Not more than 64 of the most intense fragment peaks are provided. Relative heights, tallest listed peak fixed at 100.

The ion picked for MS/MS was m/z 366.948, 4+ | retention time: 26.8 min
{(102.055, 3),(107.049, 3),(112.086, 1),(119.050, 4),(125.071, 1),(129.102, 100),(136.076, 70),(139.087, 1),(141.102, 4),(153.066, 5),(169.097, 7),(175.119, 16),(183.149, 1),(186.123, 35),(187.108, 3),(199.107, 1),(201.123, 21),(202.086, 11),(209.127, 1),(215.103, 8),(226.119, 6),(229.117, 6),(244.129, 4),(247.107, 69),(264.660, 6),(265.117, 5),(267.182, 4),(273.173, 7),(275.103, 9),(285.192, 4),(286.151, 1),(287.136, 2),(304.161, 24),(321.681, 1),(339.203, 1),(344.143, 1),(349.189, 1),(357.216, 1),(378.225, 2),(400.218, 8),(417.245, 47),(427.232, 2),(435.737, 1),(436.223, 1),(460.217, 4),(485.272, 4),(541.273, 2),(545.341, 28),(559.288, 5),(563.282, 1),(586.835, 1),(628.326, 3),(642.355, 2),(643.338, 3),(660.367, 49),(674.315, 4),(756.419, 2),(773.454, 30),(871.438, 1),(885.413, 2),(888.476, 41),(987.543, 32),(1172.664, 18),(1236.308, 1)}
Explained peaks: y1 = 175.119 | y2 = 304.161 | y3 = 417.245 | y3++ = 209.127 | y4 = 545.341 | y4++ = 273.173 | y5 = 660.367 | y6 = 773.454 | y7 = 888.476 | y8 = 987.543 | y10 = 1172.664 | y10++ = 586.835 | y2-H2O = 286.151 | y2-NH3 = 287.136 | y3-NH3 = 400.218 | y4-NH3++ = 264.660 | y5-H2O = 642.355 | y5-NH3 = 643.338 | y5-H2O++ = 321.681 | y6-NH3 = 756.419 | y6-H2O++ = 378.225 | y7-H2O++ = 435.737 | y8-H2O++ = 485.272 | b2-H2O = 275.103 | b4-H2O = 460.217 | b5-H2O = 559.288 | b6-H2O = 674.315 | a1 = 102.055 | a2 = 265.117 | int. GK = 186.123 | int. VD-CO = 187.108 | int. DL-CO = 201.123 | int. VD = 215.103 | int. DL = 229.117 | int. DK = 244.129 | int. GKV = 285.192 | int. DLD = 344.143 | int. YGK = 349.189 | int. LDK = 357.216 | imm. R-NH3 = 112.086 | imm. Y = 136.076
Assignment: EYGKVDLDKIER
Estimated confidence: 0.99
Not ruled out: none
Mods: none
Bond coverage: 9 of 11
Source protein: Charged multivesicular body protein 5 (SMACR_06088, A0A8S8ZT05)
Residues: 121-132
Residues whose order the peaks leave open: E1-Y2, G3-K4

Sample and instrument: Sample origin: Sordaria macrospora. The sample: strain: R19027 (wild type); genotype: wild type; genome: PRJNA391581; material: mycelium; time: 7 days; medium: BMM liquid medium; method: trypsin digestion, pH 8. Proteins were subjected to digestion with trypsin.